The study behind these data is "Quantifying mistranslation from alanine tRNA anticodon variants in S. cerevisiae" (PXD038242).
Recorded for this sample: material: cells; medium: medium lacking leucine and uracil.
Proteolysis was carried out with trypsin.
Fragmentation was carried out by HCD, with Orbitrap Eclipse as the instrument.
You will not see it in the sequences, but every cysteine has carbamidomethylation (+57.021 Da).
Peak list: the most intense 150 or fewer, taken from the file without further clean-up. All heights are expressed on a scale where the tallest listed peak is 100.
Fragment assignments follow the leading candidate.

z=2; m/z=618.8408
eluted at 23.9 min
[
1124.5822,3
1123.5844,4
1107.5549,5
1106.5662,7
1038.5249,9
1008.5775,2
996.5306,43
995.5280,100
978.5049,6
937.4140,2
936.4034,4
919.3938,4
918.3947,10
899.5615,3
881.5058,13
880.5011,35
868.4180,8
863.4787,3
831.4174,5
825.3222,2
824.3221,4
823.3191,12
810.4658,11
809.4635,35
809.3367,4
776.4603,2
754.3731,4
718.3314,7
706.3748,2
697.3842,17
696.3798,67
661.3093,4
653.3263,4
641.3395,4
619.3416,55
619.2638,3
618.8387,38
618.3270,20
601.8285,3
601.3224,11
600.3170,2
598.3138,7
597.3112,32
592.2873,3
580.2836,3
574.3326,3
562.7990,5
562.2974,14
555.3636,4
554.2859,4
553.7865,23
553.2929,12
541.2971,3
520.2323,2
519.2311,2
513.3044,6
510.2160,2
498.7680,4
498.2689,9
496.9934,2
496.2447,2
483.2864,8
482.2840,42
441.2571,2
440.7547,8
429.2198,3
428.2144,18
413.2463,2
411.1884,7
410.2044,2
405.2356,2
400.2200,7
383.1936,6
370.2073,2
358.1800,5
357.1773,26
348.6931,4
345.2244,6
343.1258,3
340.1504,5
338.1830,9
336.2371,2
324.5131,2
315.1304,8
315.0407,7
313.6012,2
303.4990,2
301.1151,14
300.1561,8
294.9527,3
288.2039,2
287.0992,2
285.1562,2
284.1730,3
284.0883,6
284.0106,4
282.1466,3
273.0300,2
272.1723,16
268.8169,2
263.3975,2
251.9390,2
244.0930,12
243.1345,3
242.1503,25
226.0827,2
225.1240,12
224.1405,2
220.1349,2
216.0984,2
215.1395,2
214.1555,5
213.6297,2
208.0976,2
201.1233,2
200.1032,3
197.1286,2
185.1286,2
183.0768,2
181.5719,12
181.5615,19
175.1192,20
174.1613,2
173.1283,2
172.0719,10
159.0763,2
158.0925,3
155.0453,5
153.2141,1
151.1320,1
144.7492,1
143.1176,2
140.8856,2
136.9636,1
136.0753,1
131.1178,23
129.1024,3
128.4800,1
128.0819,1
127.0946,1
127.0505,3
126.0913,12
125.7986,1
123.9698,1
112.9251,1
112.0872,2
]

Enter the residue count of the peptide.
Residue count: 10.

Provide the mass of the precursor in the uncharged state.
A neutral mass of 1235.667 Da follows from (m/z − 1.00728) × 2.

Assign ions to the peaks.
y1 at 175.1192, y2 at 345.2244, y3 at 482.2840, y4 at 597.3112, y5 at 696.3798, y5++ at 348.6931, y6 at 809.4635, y6++ at 405.2356, y7 at 880.5011, y7++ at 440.7547, y8 at 995.5280, y8++ at 498.2689, y9 at 1123.5844, y9++ at 562.2974, b2 at 242.1503, b3 at 357.1773, b4 at 428.2144, b5 at 541.2971, y1-NH3 at 158.0925, y4-NH3 at 580.2836, y7-NH3 at 863.4787, y8-NH3 at 978.5049, y9-NH3 at 1106.5662, y9-H2O++ at 553.2929, y9-NH3++ at 553.7865, b2-H2O at 224.1405, b2-NH3 at 225.1240, b3-NH3 at 340.1504, b4-H2O at 410.2044, b4-NH3 at 411.1884, a2 at 214.1555, a4 at 400.2200, a5 at 513.3044, prec++ at 618.8387, int. AI at 185.1286, int. QD-CO at 216.0984, int. QD at 244.0930, int. DAI at 300.1561, int. QDA at 315.1304, imm R-NH3 at 112.0872, imm K(ac)-NH3 at 126.0913, imm K(ac) at 143.1176, imm K(ac)-NH3 isotope at 127.0946, b3 isotope at 358.1800, b4 isotope at 429.2198, y7++ isotope at 441.2571, y3 isotope at 483.2864, y8++ isotope at 498.7680, y9-NH3++ isotope at 554.2859, y9++ isotope at 562.7990, y4 isotope at 598.3138, prec++ isotope at 619.3416, y5 isotope at 697.3842, y6 isotope at 810.4658, y7 isotope at 881.5058, y8 isotope at 996.5306, y9 isotope at 1124.5822

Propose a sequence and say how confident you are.
LQDAIVDHK[Acetyl]R
Certainty: very high
Other possibilities: none

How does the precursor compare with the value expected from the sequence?
Expected m/z 618.8384; deviation +3.9 ppm.

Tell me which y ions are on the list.
y1, y2, y3, y4, y5, y6, y7, y8 and y9.

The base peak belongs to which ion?
Identity of m/z 995.5280: y8 - the last 8 residues (DAIVDHKR), charge 1+.

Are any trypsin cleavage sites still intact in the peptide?
Missed sites: 0.